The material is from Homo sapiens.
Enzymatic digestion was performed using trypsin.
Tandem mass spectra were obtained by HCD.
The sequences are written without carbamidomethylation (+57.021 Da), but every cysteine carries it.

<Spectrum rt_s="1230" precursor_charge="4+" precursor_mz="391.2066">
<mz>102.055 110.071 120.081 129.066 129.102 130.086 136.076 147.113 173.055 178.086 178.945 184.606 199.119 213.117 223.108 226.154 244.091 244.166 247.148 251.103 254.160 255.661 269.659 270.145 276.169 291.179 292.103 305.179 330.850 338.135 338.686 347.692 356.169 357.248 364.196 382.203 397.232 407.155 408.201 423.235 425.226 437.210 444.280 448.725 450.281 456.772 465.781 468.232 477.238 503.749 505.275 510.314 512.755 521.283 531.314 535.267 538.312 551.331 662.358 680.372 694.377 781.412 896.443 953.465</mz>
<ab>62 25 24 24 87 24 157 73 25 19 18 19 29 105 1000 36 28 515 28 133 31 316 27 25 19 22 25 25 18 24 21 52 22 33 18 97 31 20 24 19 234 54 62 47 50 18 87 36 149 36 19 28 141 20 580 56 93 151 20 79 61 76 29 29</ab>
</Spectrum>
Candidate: PRNGLAGDTETFRK
Confidence: 0.99
Formula: C66H108N22O22 | Precursor error: -2.3 ppm | Explained intensity: 35% | Backbone bonds with an ion: 11 of 13 | Measured neutral mass: 1560.797 Da
Fragment annotation: 102.055 -> imm E; 120.081 -> imm F; 129.102 -> y1-H2O; 130.086 -> y1-NH3; 147.113 -> y1; 184.606 -> b3²⁺; 213.117 -> b4²⁺; 244.091 -> internal-AGD; 254.160 -> b2; 269.659 -> b5²⁺; 276.169 -> y4²⁺; 305.179 -> b6²⁺; 382.203 -> b8-H2O²⁺; 397.232 -> a4; 408.201 -> b4-NH3; 425.226 -> b4; 448.725 -> y7²⁺; 450.281 -> y3; 468.232 -> y8-H2O²⁺; 477.238 -> y8²⁺; 503.749 -> y9-H2O²⁺; 510.314 -> a5; 512.755 -> y9²⁺; 521.283 -> b5-NH3; 538.312 -> b5; 551.331 -> y4; 662.358 -> y5-H2O; 680.372 -> y5; 781.412 -> y6; 896.443 -> y7; 953.465 -> y8